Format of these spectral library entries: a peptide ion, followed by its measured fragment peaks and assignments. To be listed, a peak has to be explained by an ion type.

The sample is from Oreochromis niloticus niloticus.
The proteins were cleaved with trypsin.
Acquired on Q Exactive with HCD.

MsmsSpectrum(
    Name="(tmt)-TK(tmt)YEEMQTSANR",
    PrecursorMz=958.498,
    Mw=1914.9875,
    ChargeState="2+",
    m_z=[112.087,158.092,175.119,230.170,272.135,303.224,331.217,360.199,447.231,548.278,620.836,684.865,688.475,735.387,769.897,778.903,793.396,805.418,807.375,814.424,851.542,871.436,949.494,949.990,980.581,1065.465,1109.619,1228.524,1240.663,1368.726],
    i=[14,14,72,100,22,8,13,9,10,12,10,18,17,11,14,14,11,7,25,10,10,9,41,80,19,14,19,16,8,10],
    ion=["Imm-R-NH3","y1-NH3","y1","cleaved tag","y2-NH3","a1","b1","y3","y4","y5","b6^2+","b7^2+","b2","b8^2+","b9-H2O^2+","b9^2+","y11^2+","b10-H2O^2+","y7","b10^2+","b3","b11^2+","parent-H2O^2+","parent-NH3^2+","b4","y9","b5","y10","b6","b7"]
)
Estimated probability: 99%

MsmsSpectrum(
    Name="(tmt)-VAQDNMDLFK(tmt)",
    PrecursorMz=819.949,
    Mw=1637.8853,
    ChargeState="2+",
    m_z=[101.071,120.081,230.170,301.243,329.238,372.281,376.275,400.275,500.340,523.344,528.334,636.428,643.361,751.456,757.403,810.943,811.435,882.493,888.442,996.538,1003.471,1111.566,1116.552,1239.622,1263.617,1310.663],
    i=[3,11,100,24,30,3,33,16,3,13,8,23,18,5,8,3,7,3,4,10,20,4,6,2,4,8],
    ion=["Imm-Q","Imm-F","cleaved tag","a1","b1","a2","y1","b2","a3","y2","b3","y3","b4","y4","b5","parent-H2O^2+","parent-NH3^2+","y5","b6","y6","b7","y7","b8","y8","b9","y9"]
)
Estimated probability: 99%

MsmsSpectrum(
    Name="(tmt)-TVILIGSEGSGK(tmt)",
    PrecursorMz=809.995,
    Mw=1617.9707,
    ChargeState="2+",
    m_z=[102.056,230.171,303.224,331.219,376.277,402.292,412.278,430.287,433.299,515.379,520.331,543.372,577.352,628.462,656.456,706.396,741.546,769.541,793.426,800.988,826.563,850.449,913.592,963.533,1076.617,1189.702,1288.773],
    i=[4,100,12,51,32,14,6,69,15,11,8,67,24,4,61,9,2,27,13,13,8,65,4,32,27,17,7],
    ion=["Imm-E","cleaved tag","a1","b1","y1","a2","b2-H2O","b2","y2","a3","y3","b3","y4","a4","b4","y5","a5","b5","y6","parent-H2O^2+","b6","y7","b7","y8","y9","y10","y11"]
)
Estimated probability: 99%

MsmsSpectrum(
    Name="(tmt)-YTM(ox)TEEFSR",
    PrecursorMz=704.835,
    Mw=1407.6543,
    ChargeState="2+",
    m_z=[102.055,112.087,120.081,136.076,158.093,175.120,230.171,245.125,262.151,365.239,393.234,409.220,466.289,494.283,538.262,577.320,667.305,672.837,807.411,851.390,936.454,952.438,1000.447,1083.514],
    i=[6,4,10,3,8,25,35,6,2,6,8,6,3,3,5,2,3,100,4,3,8,6,3,2],
    ion=["Imm-E","Imm-R-NH3","Imm-F","Imm-Y","y1-NH3","y1","cleaved tag","y2-NH3","y2","a1","b1","y3","a2","b2","y4","b3-CH4SO","y5","parent-CH4SO^2+","b5-CH4SO","y7-CH4SO","b6-CH4SO","y8-CH4SO","b6","b7-CH4SO"]
)
Estimated probability: 99%

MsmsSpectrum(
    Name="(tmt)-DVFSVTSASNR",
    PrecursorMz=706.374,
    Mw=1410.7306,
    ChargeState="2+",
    m_z=[112.087,120.081,158.093,175.119,230.171,272.136,289.162,345.198,416.272,444.267,591.337,678.367,697.372,734.383,777.436,821.411,965.517,968.483,1067.551],
    i=[6,19,8,32,100,8,4,28,6,12,11,10,8,4,6,8,5,7,10],
    ion=["Imm-R-NH3","Imm-F","y1-NH3","y1","cleaved tag","y2-NH3","y2","b1","a2","b2","b3","b4","parent-H2O^2+","y7","b5","y8","b7","y9","y10"]
)
Estimated probability: 99%

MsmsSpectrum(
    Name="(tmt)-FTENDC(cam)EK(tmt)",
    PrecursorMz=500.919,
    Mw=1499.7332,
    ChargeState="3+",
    m_z=[102.056,120.081,133.043,230.171,349.244,376.277,377.240,460.280,478.288,487.310,505.320,579.335,607.331,665.351,721.373,836.401],
    i=[20,5,22,70,5,100,19,10,16,18,41,5,28,11,10,11],
    ion=["Imm-E","Imm-F","Imm-C(cam)","cleaved tag","a1","y1","b1","b2-H2O","b2","y2-H2O","y2","a3","b3","y3","b4","b5"]
)
Estimated probability: 99%